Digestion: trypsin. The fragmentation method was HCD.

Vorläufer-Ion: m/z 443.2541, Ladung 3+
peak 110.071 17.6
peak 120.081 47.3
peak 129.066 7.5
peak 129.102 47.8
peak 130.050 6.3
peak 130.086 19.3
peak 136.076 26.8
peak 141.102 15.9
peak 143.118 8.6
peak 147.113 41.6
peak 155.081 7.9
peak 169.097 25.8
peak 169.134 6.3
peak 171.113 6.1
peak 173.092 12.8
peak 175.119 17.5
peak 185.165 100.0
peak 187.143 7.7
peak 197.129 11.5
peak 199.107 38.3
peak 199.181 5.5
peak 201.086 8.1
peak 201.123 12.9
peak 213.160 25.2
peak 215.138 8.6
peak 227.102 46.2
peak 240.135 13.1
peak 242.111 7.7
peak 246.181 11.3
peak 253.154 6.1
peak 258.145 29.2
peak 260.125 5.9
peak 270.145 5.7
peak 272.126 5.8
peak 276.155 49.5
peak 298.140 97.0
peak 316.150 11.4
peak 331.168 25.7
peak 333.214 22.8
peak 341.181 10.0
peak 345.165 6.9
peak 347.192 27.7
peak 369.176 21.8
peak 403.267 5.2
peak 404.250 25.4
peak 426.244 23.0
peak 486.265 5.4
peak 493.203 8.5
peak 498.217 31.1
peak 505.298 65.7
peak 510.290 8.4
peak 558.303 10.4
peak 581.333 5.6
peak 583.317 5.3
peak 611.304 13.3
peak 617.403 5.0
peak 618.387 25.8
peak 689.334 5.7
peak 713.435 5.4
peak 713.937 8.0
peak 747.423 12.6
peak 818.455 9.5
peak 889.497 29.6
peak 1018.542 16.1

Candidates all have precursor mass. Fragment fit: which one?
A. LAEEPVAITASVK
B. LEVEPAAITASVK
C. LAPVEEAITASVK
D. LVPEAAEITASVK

Which one? D, LVPEAAEITASVK. Totals of matched b and y ions: 7 for A, 7 for B, 9 for C and 15 for D.

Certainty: 0.99
Ions assigned: a2 (185.165); int(PEA) (298.140); y5 (505.298); y1-18 (129.102); y1 (147.113); int(PEAAE) (498.217); y9 (889.497); int(ASV) (258.145); y6 (618.387); y4 (404.250); b2 (213.160); y3 (333.214); int(PEAA) (369.176); y1-17 (130.086); y10 (1018.542); int(PEAAEI) (611.304); int(ASV-18) (240.135); y7 (747.423); y2 (246.181); y11^2+ (558.303); y8 (818.455); b5 (510.290); int(TAS-18) (242.111); y5^2+ (253.154); int(TAS) (260.125); int(EAA) (272.126); b6 (581.333)